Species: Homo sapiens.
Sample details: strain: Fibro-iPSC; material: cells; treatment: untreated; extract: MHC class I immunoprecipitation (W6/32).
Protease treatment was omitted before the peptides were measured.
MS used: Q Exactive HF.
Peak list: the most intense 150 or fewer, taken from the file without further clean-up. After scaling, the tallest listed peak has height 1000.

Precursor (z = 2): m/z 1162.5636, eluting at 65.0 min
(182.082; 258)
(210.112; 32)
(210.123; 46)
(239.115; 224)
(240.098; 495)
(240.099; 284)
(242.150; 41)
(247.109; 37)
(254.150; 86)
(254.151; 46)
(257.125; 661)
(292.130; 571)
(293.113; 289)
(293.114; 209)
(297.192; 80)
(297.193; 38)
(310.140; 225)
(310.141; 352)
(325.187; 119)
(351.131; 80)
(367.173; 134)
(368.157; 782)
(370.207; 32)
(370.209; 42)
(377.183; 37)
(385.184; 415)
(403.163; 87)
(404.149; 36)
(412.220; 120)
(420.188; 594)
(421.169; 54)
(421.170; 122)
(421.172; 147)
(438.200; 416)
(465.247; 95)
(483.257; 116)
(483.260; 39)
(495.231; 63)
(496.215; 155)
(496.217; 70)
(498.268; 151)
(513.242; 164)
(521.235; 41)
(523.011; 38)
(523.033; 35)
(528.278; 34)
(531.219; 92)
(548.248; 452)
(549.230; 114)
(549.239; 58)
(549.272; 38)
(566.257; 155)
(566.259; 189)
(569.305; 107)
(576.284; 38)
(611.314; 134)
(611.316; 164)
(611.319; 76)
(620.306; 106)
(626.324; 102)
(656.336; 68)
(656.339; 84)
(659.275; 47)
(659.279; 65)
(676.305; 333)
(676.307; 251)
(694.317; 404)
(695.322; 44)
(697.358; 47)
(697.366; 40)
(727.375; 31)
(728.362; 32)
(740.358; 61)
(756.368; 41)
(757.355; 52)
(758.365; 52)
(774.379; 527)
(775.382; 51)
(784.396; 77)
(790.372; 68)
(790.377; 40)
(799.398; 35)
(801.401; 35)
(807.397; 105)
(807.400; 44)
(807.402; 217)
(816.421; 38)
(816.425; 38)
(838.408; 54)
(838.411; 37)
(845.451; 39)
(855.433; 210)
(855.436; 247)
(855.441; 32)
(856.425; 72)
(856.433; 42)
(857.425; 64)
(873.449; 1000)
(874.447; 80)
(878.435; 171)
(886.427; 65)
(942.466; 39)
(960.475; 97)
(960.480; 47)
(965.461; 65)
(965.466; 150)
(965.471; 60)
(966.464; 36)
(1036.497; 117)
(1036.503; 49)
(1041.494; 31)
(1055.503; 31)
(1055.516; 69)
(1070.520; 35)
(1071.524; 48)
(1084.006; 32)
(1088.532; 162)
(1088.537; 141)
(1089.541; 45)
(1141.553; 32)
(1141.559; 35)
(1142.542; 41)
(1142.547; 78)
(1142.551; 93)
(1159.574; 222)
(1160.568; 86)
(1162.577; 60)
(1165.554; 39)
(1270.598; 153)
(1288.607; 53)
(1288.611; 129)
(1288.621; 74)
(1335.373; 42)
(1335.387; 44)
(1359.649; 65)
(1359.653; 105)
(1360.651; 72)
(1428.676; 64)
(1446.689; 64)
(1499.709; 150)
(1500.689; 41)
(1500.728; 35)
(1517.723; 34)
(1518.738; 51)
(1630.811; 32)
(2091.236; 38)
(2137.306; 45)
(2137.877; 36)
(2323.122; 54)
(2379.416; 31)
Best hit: GPVASAQYVSQAEASALQQQQY [99%]
Mods: none; Chemical formula: C100H154N28O36; Error: +2.0 ppm; Share of listed intensity explained: 51%; From protein: Leukocyte receptor cluster member 8 (LENG8, Q96PV6); Protein's organism: Homo sapiens; Observed mass: 2323.113 Da; Residues whose order the peaks leave open: G1-V3
Peak annotations: 182.082 y1 | 254.150 b3 | 292.130 y2-H2O | 293.113 y2-NH3 | 297.192 a4 | 310.140 y2 | 325.187 b4 | 370.209 internal LQQ | 385.184 internal QQQ | 412.220 b5 | 420.188 y3-H2O | 421.172 y3-NH3 | 438.200 y3 | 465.247 b6-H2O | 483.257 b6 | 498.268 internal LQQQ | 513.242 internal QQQQ | 548.248 y4-H2O | 549.230 y4-NH3 | 566.257 y4 | 611.314 b7 | 694.317 y5 | 695.322 y5 iso1 | 756.368 b8-H2O | 757.355 b8-NH3 | 774.379 b8 | 775.382 b8 iso1 | 790.372 y6-NH3 | 807.400 y6 | 845.451 a9 | 855.436 b9-H2O | 856.425 b9-NH3 | 856.433 b9-H2O iso1 | 857.425 b9-NH3 iso1 | 873.449 b9 | 874.447 b9 iso1 | 878.435 y7 | 942.466 b10-H2O | 960.480 b10 | 965.471 y8 | 1036.503 y9 | 1070.520 b11-H2O | 1088.537 b11 | 1089.541 b11 iso1 | 1141.559 b12-H2O | 1142.547 b12-NH3 | 1159.574 b12 | 1160.568 b12 iso1 | 1165.554 y10 | 1270.598 b13-H2O | 1288.621 b13 | 1359.653 b14 | 1360.651 b14 iso1 | 1428.676 b15-H2O | 1446.689 b15 | 1499.709 b16-H2O | 1500.689 b16-NH3 | 1517.723 b16 | 1518.738 b16 iso1 | 1630.811 b17